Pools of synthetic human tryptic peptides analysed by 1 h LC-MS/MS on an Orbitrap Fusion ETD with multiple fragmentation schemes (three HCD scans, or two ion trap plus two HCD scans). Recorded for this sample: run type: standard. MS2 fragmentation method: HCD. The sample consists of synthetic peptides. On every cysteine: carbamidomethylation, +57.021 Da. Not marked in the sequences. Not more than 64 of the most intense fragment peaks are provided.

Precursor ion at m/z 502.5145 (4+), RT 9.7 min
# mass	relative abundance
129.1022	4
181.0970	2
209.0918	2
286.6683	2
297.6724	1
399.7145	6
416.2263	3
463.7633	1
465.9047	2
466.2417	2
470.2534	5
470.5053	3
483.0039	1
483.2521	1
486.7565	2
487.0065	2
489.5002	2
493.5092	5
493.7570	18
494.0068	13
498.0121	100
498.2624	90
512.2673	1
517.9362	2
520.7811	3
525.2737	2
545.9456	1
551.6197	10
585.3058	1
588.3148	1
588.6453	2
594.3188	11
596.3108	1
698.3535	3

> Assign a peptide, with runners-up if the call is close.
{"EPKTRPEENKPERPSGR": 0.99}

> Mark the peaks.
b2-H2O = 209.0918 | y5²⁺ = 286.6683 | b5-H2O²⁺ = 297.6724 | y7²⁺ = 399.7145 | y4 = 416.2263 | y8²⁺ = 463.7633 | y12³⁺ = 465.9047 | y12³⁺ M+1 = 466.2417 | y16⁴⁺ = 470.2534 | y16⁴⁺ M+1 = 470.5053 | p-H2O⁴⁺ = 498.0121 | p-NH3⁴⁺ = 498.2624 | y9-NH3²⁺ = 512.2673 | y13³⁺ = 517.9362 | y9²⁺ = 520.7811 | y14³⁺ = 551.6197 | y10²⁺ = 585.3058 | y15³⁺ = 594.3188 | b10-H2O²⁺ = 596.3108 | y12²⁺ = 698.3535